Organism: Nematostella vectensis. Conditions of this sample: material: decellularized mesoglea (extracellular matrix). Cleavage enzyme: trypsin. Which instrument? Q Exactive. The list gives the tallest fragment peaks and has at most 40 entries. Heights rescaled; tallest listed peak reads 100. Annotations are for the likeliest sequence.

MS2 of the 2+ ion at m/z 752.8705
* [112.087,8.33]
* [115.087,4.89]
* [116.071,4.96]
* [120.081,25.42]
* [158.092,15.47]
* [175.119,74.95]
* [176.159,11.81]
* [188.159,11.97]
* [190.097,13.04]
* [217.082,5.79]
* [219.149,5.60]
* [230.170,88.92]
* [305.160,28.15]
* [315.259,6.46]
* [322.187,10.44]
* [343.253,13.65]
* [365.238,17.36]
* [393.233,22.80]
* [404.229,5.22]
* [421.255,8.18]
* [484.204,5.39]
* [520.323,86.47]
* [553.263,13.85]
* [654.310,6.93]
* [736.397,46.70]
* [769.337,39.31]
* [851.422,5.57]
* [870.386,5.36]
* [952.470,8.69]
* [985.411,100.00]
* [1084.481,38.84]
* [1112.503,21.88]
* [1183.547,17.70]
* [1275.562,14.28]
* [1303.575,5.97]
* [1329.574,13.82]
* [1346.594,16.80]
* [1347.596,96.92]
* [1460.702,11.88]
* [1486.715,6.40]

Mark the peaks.
mz,ion
175.119,y1 +R
322.187,y2 +F
421.255,y3 +V
520.323,y4 +V
736.397,y6 +TD
851.422,y7 +D
952.470,y8 +T
1112.503,y9 +C(cam)
393.233,b1 +(tmt)-Y
553.263,b2 +C(cam)
654.310,b3 +T
769.337,b4 +D
870.386,b5 +T
985.411,b6 +D
1084.481,b7 +V
1183.547,b8 +V
158.092,y1-17
305.160,y2-17
404.229,y3-17
365.238,a1
217.082,internal TD
112.087,imm R-17
120.081,imm F
230.170,cleaved tag

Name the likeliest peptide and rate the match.
(tmt)-YC(cam)TDTDVVFR
Posterior probability: 99%
Competing matches: -

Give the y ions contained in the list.
y1, y2, y3, y4, y6, y7, y8 and y9.

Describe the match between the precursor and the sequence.
Calculation gives m/z 752.8688, hence an error of +2.2 ppm.